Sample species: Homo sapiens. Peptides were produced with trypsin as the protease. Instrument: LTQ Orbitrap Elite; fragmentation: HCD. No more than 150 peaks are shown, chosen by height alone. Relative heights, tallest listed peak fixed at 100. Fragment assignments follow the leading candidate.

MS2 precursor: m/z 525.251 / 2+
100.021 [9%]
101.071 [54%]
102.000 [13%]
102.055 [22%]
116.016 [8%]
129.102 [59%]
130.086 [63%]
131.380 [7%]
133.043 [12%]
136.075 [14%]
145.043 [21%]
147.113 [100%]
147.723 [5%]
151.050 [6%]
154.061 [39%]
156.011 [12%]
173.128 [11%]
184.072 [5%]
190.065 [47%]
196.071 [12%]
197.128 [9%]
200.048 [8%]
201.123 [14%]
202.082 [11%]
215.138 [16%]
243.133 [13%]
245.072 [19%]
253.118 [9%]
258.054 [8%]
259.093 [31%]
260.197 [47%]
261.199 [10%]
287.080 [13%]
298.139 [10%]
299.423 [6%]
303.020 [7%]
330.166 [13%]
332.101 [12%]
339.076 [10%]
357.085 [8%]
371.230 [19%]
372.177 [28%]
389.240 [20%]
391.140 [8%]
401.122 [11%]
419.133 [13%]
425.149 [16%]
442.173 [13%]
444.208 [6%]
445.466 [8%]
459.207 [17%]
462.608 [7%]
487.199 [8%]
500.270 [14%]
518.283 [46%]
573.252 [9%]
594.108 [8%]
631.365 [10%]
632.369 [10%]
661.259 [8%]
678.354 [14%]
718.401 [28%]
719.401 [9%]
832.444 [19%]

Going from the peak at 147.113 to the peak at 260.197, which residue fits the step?
Measured gap 113.084 versus residue mass 113.084: a match to leucine or isoleucine (L/I).

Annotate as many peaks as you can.
147.113 y1+ +K; 260.197 y2+ +I; 389.240 y3+ +E; 518.283 y4+ +E; 631.365 y5+ +L; 718.401 y6+ +S; 832.444 y7+ +N; 332.101 b2+ +(+57.02)-C(+57.02)N; 419.133 b3+ +S; 661.259 b5+ +LE; 129.102 y1-H2O+; 130.086 y1-NH3+; 371.230 y3-H2O+; 500.270 y4-H2O+; 401.122 b3-H2O+; 190.065 a1+; 391.140 a3+; 173.128 internal SL-CO; 184.072 internal NS-H2O; 201.123 internal SL; 202.082 internal NS; 215.138 internal LE-CO; 243.133 internal LE; 259.093 internal EE; 330.166 internal SLE; 372.177 internal LEE; 444.208 internal NSLE; 459.207 internal SLEE; 102.055 imm E; 133.043 imm C(cam); 261.199 y2+ 13C; 719.401 y6+ 13C

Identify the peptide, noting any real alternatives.
#1 (+57.02)-C(+57.02)NSLEEIK, good, 90%

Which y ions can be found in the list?
y1, y2, y3, y4, y5, y6 and y7.